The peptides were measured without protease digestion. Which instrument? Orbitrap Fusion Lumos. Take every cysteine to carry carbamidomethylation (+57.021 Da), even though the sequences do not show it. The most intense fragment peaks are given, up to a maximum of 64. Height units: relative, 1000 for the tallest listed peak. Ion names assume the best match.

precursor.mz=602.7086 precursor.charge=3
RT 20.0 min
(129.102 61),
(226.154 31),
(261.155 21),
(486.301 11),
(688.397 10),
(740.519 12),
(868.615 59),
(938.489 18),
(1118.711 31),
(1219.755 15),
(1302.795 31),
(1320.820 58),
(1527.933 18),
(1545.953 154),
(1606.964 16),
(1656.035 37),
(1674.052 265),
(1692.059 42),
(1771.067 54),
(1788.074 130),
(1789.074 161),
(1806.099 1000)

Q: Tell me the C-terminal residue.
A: N, asparagine.

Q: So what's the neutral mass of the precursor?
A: 1805.104 Da, from (m/z − 1.00728) × 3.

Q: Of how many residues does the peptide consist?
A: 15 residues.

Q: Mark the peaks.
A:
ion	m/z
y2 +KN	261.155
y4 +PK	486.301
y6 +TT	688.397
y8 +SY	938.489
y13	1606.964
b6	740.519
b7 +K	868.615
b9 +SY	1118.711
b10 +T	1219.755
b11 +T	1320.820
b13 +PK	1545.953
b14 +K	1674.052
b11-H2O	1302.795
b13-H2O	1527.933
b14-H2O	1656.035
precursor	1806.099

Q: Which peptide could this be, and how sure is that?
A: AKKRKKKSYTTPKKN, 0.99

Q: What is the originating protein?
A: Ubiquitin-ribosomal protein eS31 fusion protein (RPS27A, P62979, Homo sapiens), residues 77 to 91.

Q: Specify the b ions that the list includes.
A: b6, b7, b9, b10, b11, b13 and b14.

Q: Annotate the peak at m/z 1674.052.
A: The ion b14 accounts for m/z 1674.052: the first 14 residues (AKKRKKKSYTTPKK), charge 1+.

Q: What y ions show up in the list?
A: y2, y4, y6, y8 and y13.